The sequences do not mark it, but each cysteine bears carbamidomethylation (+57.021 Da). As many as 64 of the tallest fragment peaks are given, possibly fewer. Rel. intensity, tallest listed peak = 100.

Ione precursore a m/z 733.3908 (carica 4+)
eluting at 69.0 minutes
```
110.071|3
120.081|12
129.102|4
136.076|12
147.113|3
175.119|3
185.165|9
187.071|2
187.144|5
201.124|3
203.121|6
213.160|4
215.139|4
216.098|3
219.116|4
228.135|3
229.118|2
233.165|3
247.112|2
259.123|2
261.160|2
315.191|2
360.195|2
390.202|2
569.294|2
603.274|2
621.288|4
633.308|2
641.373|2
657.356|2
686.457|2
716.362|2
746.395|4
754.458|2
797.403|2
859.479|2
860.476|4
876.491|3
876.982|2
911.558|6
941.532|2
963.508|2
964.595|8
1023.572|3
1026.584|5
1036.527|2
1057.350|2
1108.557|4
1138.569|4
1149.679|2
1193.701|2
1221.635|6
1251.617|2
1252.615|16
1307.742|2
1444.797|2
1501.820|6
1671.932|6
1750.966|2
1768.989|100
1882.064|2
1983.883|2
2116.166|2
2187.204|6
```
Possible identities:
1. LTN(deam)GEEVAAYIPGIGHNLQEHSVVLIR - leaning
Measured neutral mass: 2929.534 Da
Marked peaks:
```
110.071|3 imm(H)
120.081|12 ?
129.102|4 ?
136.076|12 imm(Y)
147.113|3 ?
175.119|3 y1
185.165|9 int. VL-28
187.071|2 int. GE
187.144|5 a2
201.124|3 int. EV-28
203.121|6 ?
213.160|4 int. VL
215.139|4 b2
216.098|3 ?
219.116|4 ?
228.135|3 int. NL
229.118|2 int. EV
233.165|3 ?
247.112|2 ?
259.123|2 ?
261.160|2 ?
315.191|2 ?
360.195|2 ?
390.202|2 ?
569.294|2 ?
603.274|2 ?
621.288|4 ?
633.308|2 ?
641.373|2 ?
657.356|2 ?
686.457|2 y6
716.362|2 ?
746.395|4 ?
754.458|2 ?
797.403|2 ?
859.479|2 ?
860.476|4 ?
876.491|3 ?
876.982|2 ?
911.558|6 ?
941.532|2 y17^2
963.508|2 ?
964.595|8 ?
1023.572|3 ?
1026.584|5 ?
1036.527|2 ?
1057.350|2 ?
1108.557|4 ?
1138.569|4 ?
1149.679|2 ?
1193.701|2 y10
1221.635|6 ?
1251.617|2 ?
1252.615|16 ?
1307.742|2 y11
1444.797|2 y12
1501.820|6 y13
1671.932|6 y15
1750.966|2 y16-18
1768.989|100 y16
1882.064|2 y17
1983.883|2 ?
2116.166|2 y19
2187.204|6 y20
```

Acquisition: The proteins underwent trypsin digestion. Source instrument: Orbitrap Exploris 480.